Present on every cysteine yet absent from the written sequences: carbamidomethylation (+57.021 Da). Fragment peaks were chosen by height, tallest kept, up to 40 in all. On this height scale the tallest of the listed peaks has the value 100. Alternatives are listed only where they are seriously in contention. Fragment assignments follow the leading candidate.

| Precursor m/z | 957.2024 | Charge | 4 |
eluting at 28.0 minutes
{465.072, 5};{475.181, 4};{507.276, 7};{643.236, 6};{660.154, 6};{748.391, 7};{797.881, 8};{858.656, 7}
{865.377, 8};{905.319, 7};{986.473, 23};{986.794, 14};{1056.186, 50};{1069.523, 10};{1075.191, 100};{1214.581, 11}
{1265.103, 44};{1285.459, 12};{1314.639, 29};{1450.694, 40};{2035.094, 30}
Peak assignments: 748.391 y7; 1214.581 y23^2+; 1265.103 y24^2+ +T; 1314.639 y25^2+ +V; 1056.186 y31^3+; 1075.191 y32^3+ +G; 475.181 b5; 643.236 b7-17
Candidate: SDSANQGPIGAEAVTNNDDKVEQGSGVATHQGQVETSK (0.60)
Neutral mass: 3824.780 Da

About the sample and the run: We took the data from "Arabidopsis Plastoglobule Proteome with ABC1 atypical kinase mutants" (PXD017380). Species sampled: Arabidopsis thaliana. The sample: strain: Col-0; time: 2.5 weeks growth; medium: soil, 16 hour photoperiod. Protein digestion was performed with trypsin. MS/MS acquired on Q Exactive.